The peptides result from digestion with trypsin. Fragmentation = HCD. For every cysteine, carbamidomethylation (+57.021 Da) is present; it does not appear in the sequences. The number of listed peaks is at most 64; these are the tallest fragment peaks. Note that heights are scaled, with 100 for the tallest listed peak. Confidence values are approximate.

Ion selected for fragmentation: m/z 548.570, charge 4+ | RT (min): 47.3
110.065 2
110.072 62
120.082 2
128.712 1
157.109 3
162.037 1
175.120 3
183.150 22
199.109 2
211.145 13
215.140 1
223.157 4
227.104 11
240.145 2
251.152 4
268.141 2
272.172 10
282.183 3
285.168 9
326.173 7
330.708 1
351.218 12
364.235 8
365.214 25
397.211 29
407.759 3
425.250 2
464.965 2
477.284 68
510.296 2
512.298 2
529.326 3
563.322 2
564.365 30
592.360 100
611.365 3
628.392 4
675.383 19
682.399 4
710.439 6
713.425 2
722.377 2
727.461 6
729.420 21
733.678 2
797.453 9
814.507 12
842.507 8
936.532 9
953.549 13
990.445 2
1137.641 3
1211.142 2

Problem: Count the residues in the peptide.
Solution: Peptide length = 19 residues.

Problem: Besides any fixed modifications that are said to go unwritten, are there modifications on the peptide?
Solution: None.

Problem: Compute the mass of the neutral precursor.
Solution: 2190.251 Da, where the mass equals 4 times (m/z − 1.00728).

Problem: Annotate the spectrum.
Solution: 110.072 imm H; 157.109 y1-H2O; 175.120 y1; 183.150 internal PL-CO; 199.109 internal PE-CO; 211.145 internal PL; 223.157 internal LH-CO; 227.104 internal PE; 240.145 b4++; 251.152 internal LH; 268.141 b2-NH3; 272.172 y2; 282.183 internal PLA; 285.168 b2; 326.173 internal PEV; 364.235 y6++; 365.214 b6++; 397.211 internal PLAD; 477.284 y8++; 512.298 y4-NH3; 529.326 y4; 564.365 a5; 592.360 b5; 611.365 y5-NH3; 628.392 y5; 675.383 y12++; 710.439 y6-NH3; 727.461 y6; 729.420 b6; 814.507 a7; 842.507 b7; 936.532 y8-NH3; 953.549 y8

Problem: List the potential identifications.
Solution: RQPPLHLPLADPEVVTRPR
Probability: 99%
Close rivals: n/a

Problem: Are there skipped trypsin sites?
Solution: 1 left uncut: after R1.

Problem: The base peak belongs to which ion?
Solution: Ion b5 is the peak at m/z 592.360: the first 5 residues (RQPPL), charge 1+.

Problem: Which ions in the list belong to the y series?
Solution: y1, y2, y4, y5, y6, y8 and y12.